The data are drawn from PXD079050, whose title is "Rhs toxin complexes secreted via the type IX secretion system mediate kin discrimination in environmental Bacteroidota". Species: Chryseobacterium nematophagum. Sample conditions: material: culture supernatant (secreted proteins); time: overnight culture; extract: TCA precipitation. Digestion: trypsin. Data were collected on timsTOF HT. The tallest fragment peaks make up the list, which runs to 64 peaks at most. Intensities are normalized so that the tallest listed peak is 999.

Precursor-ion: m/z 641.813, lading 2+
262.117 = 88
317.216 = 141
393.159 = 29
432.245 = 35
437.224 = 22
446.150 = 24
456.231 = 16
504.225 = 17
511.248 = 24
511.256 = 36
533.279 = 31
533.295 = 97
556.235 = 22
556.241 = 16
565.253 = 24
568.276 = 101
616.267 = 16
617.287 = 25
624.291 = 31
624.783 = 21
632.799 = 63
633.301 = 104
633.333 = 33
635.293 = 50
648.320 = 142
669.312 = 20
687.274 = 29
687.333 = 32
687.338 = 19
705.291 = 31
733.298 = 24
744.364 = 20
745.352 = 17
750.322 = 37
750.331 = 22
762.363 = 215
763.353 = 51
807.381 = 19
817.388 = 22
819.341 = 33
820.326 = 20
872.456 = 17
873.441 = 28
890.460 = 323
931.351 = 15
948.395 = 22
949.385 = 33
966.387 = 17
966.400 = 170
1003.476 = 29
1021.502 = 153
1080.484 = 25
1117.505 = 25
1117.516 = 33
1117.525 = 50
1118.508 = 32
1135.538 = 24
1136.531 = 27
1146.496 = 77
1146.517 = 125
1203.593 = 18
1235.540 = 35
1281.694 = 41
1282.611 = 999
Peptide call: FNMKNDTDLGK (near certain, 99%)
Chemical formula: C54H87N15O19S; Calculated mass: 1281.6023 Da; Intensity explained: 76%; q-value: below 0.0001; Organism: Chryseobacterium nematophagum; Order not shown by the fragments: L9-K11
Annotated peaks: b2 (262.117); y3 (317.216); b3 (393.159); y4 (432.245); y8-NH3²⁺ (437.224); int NDTD (446.150); b4-NH3 (504.225); y9²⁺ (511.256); y5 (533.295); y10²⁺ (568.276); b5-H2O (617.287); p-H2O²⁺ (632.799); p-NH3²⁺ (633.301); b5 (635.293); y6 (648.320); b6-NH3 (733.298); y7-H2O (744.364); b6 (750.322); y7 (762.363); y8-H2O (872.456); y8-NH3 (873.441); y8 (890.460); b8-H2O (948.395); b8-NH3 (949.385); b8 (966.400); y9-H2O (1003.476); y9 (1021.502); y10-H2O (1117.525); b10-H2O (1118.508); y10 (1135.538); p (1282.611)